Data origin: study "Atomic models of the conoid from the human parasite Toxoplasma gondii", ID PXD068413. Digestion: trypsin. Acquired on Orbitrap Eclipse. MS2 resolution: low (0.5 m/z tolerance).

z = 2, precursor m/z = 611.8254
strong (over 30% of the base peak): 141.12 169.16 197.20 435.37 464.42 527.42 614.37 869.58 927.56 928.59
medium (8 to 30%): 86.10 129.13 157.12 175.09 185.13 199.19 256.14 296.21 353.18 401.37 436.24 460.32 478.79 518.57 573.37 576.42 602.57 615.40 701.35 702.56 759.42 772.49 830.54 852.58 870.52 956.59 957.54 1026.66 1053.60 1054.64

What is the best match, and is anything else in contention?
VPVPAGETAPER (very strong)

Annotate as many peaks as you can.
927.56  y9
169.16  a2
464.42  b5
197.20  b2
928.59  y9 iso1
175.09  y1
157.12  y1-H2O
759.42  y7
830.54  y8
1026.66  y10
296.21  b3
573.37  y5
401.37  y3